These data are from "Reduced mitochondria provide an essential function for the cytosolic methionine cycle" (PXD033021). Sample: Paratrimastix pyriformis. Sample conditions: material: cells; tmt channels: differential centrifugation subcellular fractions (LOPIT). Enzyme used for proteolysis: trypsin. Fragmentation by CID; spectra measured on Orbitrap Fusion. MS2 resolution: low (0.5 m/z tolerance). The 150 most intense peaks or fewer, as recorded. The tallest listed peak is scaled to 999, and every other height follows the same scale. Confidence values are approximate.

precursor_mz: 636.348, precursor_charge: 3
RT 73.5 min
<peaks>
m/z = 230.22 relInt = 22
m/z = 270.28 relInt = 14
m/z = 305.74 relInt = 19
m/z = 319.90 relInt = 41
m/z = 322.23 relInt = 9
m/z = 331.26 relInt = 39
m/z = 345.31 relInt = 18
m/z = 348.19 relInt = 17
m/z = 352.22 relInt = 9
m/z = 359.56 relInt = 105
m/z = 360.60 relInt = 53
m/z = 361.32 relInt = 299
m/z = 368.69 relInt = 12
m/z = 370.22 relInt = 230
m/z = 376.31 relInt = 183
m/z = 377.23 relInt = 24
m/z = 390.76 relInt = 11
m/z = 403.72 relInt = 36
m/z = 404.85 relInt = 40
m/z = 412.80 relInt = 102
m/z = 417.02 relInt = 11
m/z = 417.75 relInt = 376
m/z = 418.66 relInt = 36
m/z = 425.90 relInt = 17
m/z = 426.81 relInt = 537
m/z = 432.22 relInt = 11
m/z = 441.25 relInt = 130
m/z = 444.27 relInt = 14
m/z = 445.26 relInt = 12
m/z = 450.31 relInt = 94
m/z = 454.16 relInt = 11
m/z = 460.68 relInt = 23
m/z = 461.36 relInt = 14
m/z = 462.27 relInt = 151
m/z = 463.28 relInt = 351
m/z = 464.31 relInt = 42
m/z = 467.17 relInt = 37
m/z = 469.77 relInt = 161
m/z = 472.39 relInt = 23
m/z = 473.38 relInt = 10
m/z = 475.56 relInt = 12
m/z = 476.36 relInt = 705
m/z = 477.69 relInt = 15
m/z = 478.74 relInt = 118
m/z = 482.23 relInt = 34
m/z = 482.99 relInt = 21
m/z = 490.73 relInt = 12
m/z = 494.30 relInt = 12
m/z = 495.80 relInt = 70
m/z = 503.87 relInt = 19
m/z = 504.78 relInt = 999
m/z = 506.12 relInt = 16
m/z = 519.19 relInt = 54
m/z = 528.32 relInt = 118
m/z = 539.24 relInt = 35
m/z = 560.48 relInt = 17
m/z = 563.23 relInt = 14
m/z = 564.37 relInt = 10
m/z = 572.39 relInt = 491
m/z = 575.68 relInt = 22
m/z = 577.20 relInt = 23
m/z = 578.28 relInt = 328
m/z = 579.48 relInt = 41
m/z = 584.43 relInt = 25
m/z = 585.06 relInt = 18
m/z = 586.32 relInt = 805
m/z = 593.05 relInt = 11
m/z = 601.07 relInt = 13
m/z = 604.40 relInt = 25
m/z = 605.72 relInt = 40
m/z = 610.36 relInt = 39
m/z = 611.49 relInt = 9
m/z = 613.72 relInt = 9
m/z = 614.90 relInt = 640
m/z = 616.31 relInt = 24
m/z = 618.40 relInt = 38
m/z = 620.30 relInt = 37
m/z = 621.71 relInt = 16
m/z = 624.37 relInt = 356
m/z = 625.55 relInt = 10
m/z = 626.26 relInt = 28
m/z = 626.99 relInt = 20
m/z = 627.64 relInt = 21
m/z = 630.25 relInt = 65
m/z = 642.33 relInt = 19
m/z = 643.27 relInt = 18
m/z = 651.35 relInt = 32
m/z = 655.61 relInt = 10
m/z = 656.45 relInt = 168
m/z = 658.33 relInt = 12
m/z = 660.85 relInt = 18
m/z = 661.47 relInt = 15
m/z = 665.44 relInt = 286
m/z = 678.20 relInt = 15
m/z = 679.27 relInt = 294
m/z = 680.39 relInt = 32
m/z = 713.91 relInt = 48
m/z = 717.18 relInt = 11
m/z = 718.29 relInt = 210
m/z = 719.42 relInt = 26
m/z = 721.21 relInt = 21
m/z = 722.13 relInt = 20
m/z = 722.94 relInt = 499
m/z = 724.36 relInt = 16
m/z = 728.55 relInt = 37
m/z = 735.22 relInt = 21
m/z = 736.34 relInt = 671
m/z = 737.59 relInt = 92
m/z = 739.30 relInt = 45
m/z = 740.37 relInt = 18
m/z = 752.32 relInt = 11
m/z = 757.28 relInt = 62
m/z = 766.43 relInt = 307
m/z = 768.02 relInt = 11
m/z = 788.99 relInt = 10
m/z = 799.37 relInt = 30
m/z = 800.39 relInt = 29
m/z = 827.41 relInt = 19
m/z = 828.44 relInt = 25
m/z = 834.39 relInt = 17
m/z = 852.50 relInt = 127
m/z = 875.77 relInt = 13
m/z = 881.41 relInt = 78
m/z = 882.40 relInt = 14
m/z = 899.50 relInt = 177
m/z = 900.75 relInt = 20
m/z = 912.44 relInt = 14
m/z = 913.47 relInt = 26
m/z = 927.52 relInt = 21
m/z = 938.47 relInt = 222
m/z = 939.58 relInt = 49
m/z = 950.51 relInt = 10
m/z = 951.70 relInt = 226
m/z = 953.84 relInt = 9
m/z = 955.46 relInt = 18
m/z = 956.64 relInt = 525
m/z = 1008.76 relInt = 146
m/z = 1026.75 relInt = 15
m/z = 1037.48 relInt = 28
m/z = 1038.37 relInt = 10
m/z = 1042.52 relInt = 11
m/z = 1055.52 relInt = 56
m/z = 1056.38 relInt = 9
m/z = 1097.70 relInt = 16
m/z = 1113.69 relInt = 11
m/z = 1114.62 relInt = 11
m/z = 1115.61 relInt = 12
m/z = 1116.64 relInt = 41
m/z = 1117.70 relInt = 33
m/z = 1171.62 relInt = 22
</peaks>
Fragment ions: 376.31: y1 +K(+229.16), 463.28: y2 +S, 578.28: y3 +D, 679.27: y4 +T, 736.34: y5 +G, 899.50: y6 +Y, 450.31: y6++, 956.64: y7 +G, 478.74: y7++, 1055.52: y8 +V, 528.32: y8++, 482.23: b2 +(+229.16)-DH, 539.24: b3 +G, 739.30: b5 +VT, 370.22: b5++, 852.50: b6 +L, 426.81: b6++, 951.70: b7 +V, 476.36: b7++, 1008.76: b8 +G, 504.78: b8++, 1171.62: b9 +Y, 586.32: b9++, 614.90: b10++ +G, 665.44: b11++ +T, 722.94: b12++ +D, 766.43: b13++ +S, 718.29: y5-H2O, 881.41: y6-H2O, 938.47: y7-H2O, 469.77: y7-H2O++, 620.30: b4-H2O, 656.45: b11-H2O++, 377.23: y1 M+1, 680.39: y4 M+1, 740.37: b5 M+1, 882.40: y6-H2O M+1, 939.58: y7-H2O M+1, 1056.38: y8 M+1
Best match: (+229.16)-DHGVTLVGYGTDSK(+229.16)
Match probability: 0.99
Elemental formula: C78[13C]8H137N19[15N]2O27
Calculated mass: 1906.0202 Da
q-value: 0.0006
From protein: Cysteine proteinase 3 (PAPYR_4422, A0ABQ8UKC4)
Taxon: Paratrimastix pyriformis
Measured neutral mass: 1906.022 Da
Cleavage: one end was not made by the enzyme